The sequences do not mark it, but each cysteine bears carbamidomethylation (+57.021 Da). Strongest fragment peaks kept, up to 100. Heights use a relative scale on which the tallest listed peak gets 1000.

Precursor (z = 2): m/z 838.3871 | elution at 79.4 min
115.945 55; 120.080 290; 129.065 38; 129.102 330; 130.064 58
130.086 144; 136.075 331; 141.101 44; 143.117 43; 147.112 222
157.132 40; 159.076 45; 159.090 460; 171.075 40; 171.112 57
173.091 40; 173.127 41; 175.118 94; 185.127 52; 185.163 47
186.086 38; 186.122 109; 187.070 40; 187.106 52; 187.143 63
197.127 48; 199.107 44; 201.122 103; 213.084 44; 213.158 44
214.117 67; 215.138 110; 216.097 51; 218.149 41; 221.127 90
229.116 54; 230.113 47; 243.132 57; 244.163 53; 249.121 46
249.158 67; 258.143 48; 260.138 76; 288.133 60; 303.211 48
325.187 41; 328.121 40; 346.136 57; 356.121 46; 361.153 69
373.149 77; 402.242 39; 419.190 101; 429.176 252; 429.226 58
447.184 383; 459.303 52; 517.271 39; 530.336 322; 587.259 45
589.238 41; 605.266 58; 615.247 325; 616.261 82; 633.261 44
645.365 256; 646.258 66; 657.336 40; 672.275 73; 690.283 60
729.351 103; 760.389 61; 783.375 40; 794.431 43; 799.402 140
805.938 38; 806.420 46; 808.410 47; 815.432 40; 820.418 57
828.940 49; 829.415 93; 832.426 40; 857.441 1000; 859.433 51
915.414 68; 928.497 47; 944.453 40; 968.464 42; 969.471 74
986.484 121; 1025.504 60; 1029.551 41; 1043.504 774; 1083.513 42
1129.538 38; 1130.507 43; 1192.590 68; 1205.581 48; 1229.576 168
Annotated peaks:
y1 +K	147.112
y2 +R	303.211
y4 +GV	459.303
y5 +A	530.336
y6 +D	645.365
y7 +D	760.389
y8 +P	857.441
y8 2+	429.226
y9 +E	986.484
y10 +G	1043.504
y11 +W	1229.576
b3 +(pyro)-QSF	346.136
b4 +T	447.184
b5 +W	633.261
b6 +G	690.283
y1-H2O	129.102
y1-NH3	130.086
y9-H2O	968.464
b4-H2O	429.176
b5-H2O	615.247
b6-H2O	672.275
a2	171.075
a4	419.190
a5	605.266
AG internal	129.065
GE-CO internal	159.076
GE internal	187.070
PD internal	213.084
FT-CO internal	221.127
FT internal	249.121
TW-CO internal	260.138
TW internal	288.133
WGE internal	373.149
immonium F	120.080
immonium W	159.090
Peptide: (pyro)-QSFTWGEPDDAGVRK (near certain)
Formula: C74H106N20O25
Theoretical neutral mass: 1674.7638 Da
Precursor mass error: -2.5 ppm
Cleavages seen: 11 of 14
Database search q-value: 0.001

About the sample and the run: Proteolysis was carried out with trypsin. The mass spectrometer used was Q Exactive Plus, with HCD as the fragmentation method.